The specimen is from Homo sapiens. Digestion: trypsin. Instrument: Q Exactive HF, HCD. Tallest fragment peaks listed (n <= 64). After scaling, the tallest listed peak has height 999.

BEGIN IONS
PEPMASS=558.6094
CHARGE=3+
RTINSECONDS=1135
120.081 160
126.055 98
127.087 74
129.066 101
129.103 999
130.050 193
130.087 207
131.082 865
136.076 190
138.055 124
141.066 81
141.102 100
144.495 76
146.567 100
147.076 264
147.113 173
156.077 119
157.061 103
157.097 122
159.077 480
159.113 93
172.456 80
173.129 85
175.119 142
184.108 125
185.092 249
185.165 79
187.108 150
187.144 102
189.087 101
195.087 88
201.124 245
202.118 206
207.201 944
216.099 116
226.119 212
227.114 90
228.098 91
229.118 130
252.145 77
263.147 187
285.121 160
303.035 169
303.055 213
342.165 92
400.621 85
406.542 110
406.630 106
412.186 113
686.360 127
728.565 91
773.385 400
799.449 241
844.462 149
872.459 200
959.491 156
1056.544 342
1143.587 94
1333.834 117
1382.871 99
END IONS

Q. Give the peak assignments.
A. {"686.360": "y6", "773.385": "y7 +S", "872.459": "y8 +V", "959.491": "y9 +S", "1056.544": "y10 +P", "1143.587": "y11 +S", "159.077": "b2 +SA", "216.099": "b3 +G", "187.108": "y2-H2O", "141.066": "b2-H2O", "285.121": "b4-H2O", "131.082": "a2"}

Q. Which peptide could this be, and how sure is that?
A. SAGSVESPSVSSTHRVS
Confidence: 99%
Also possible: none close

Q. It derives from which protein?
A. Insulin-like growth factor-binding protein 3 (IGFBP3, P17936), residues 145 to 161.

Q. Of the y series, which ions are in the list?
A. y6, y7, y8, y9, y10 and y11.

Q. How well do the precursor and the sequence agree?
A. The computed m/z is 558.6078; the error is therefore +2.8 ppm.

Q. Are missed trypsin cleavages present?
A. Missed after R15; count 1.